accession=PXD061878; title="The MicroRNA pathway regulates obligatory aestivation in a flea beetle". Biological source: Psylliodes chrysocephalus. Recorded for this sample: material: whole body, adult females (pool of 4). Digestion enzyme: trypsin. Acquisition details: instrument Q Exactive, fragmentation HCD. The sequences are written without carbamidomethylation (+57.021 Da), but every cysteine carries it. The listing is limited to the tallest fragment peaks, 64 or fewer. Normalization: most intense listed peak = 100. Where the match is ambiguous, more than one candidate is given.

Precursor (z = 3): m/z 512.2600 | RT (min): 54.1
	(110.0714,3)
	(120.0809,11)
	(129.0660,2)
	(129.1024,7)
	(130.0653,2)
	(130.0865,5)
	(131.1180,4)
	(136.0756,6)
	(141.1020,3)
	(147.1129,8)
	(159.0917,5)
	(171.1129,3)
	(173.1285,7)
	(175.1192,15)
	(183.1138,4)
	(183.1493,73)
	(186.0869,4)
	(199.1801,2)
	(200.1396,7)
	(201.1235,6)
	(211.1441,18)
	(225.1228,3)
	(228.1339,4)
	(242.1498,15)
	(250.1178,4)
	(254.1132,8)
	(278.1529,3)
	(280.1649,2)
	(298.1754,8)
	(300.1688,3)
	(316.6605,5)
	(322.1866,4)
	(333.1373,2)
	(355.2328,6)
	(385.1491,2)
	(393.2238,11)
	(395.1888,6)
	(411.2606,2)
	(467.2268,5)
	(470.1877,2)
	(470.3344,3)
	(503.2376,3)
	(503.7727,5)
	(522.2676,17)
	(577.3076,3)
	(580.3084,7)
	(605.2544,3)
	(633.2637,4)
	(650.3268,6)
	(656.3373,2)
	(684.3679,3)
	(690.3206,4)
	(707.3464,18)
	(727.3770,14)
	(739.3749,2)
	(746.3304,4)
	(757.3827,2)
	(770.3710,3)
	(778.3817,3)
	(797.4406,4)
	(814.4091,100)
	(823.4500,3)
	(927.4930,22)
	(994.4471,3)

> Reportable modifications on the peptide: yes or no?
No reportable modification.

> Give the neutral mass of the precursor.
1533.758 Da; that is (m/z − 1.00728) times 3.

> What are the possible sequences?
{"LQIWDTAGQEAFR": "99%"}

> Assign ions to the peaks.
| m/z | ion |
|---|---|
| 120.0809 | immonium F |
| 159.0917 | immonium W |
| 175.1192 | y(1) |
| 225.1228 | b(2)-NH3 |
| 242.1498 | b(2) |
| 316.6605 | y(5)-H2O^2 |
| 322.1866 | y(2) |
| 355.2328 | b(3) |
| 393.2238 | y(3) |
| 522.2676 | y(4) |
| 650.3268 | y(5) |
| 656.3373 | b(5) |
| 690.3206 | y(6)-NH3 |
| 707.3464 | y(6) |
| 739.3749 | b(6)-H2O |
| 757.3827 | b(6) |
| 778.3817 | y(7) |
| 994.4471 | y(9) |

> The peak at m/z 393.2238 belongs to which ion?
The annotation at m/z 393.2238 is y(3), which stands for the last 3 residues (AFR), charge 1+.